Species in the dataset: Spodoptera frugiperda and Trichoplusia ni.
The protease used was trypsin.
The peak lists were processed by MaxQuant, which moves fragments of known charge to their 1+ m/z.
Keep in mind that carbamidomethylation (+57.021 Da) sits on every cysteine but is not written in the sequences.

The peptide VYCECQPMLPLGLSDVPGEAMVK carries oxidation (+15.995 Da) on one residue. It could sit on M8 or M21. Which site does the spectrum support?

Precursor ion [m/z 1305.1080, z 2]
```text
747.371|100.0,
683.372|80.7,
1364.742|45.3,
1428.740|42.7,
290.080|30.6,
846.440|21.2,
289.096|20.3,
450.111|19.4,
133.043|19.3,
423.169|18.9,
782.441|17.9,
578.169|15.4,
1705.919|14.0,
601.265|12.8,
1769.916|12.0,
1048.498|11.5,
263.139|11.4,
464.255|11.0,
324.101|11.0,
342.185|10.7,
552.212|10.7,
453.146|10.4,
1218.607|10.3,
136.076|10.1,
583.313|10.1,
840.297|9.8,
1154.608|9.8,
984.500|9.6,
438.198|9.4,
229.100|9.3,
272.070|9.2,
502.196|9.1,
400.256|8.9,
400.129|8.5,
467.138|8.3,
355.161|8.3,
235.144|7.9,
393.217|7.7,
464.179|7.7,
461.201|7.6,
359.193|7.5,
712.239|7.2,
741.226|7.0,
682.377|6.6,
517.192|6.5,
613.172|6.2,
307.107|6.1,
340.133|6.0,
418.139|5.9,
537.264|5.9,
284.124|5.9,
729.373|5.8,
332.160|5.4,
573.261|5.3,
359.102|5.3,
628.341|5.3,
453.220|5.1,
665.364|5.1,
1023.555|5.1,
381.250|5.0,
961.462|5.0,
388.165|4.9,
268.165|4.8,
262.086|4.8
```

M21 bears the modification, and the peptide is VYCECQPMLPLGLSDVPGEAM[+15.9949]VK. Compatible with y7+ at 747.371, y8+ at 846.440 and y14+ at 1428.740: M21. Not compatible: M8.

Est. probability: 99%
Ion assignments: y7+ (747.371) | y7-CH4SO+ (683.372) | y14-CH4SO+ (1364.742) | y14+ (1428.740) | y8+ (846.440) | int. CEC (450.111) | C(cam) immonium (133.043) | b3+ (423.169) | y8-CH4SO+ (782.441) | int. CECQ (578.169) | y17-CH4SO+ (1705.919) | int. PGEAM[+15.9949]V (601.265) | y17+ (1769.916) | y10+ (1048.498) | b2+ (263.139) | y4+ (464.255) | int. PML (342.185) | b4+ (552.212) | int. YCE (453.146) | y12+ (1218.607) | Y immonium (136.076) | int. PLGLSD (583.313) | b6+ (840.297) | y12-CH4SO+ (1154.608) | y10-CH4SO+ (984.500) | int. PGEAM[+15.9949] (502.196) | y4-CH4SO+ (400.256) | int. ECQ-H2O (400.129) | int. PGEA (355.161) | a2+ (235.144) | y3+ (393.217) | b5+ (712.239) | int. CQPM (517.192) | int. YCEC (613.172) | int. ECQ (418.139) | int. PGE (284.124) | int. LPLG (381.250) | y9+ (961.462) | int. PLG (268.165)